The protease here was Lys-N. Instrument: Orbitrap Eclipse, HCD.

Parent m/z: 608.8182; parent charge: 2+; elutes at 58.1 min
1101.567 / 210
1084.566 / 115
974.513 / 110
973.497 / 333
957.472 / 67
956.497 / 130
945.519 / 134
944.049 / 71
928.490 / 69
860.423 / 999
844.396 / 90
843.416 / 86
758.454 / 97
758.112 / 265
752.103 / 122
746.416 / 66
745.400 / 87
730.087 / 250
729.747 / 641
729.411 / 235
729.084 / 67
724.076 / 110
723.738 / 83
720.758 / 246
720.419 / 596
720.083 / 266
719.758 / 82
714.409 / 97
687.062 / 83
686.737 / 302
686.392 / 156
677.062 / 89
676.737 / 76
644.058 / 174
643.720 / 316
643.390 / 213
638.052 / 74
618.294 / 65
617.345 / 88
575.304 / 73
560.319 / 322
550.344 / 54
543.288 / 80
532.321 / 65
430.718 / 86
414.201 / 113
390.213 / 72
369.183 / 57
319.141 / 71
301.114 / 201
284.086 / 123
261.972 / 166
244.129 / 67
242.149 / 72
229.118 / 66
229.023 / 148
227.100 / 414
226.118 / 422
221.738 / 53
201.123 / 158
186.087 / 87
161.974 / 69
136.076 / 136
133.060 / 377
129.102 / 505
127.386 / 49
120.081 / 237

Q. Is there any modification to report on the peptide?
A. No, nothing to report.

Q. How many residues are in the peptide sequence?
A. Residue count: 11.

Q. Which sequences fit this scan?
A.
#1 KNFGIGQDIQP, confident, 99%

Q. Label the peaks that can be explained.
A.
120.081	imm(F)
226.118	b2-NH3
227.100	y2-NH3
244.129	y2
301.114	GQD internal
319.141	NFG internal
390.213	b3
414.201	IGQD internal
430.718	b8^2+
532.321	a5
543.288	b5-NH3
560.319	b5
617.345	b6
745.400	b7
860.423	b8
945.519	a9
956.497	b9-NH3
957.472	y9-NH3
973.497	b9
1101.567	b10

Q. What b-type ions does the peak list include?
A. b3, b5, b6, b7, b8, b9 and b10.

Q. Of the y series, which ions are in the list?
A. y2.

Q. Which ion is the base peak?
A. The ion at m/z 860.423 is b8, corresponding to the first 8 residues (KNFGIGQD), charge 1+.

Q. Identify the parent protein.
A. Large ribosomal subunit protein eL8 (RPL7A, P62424), residues 37 to 47.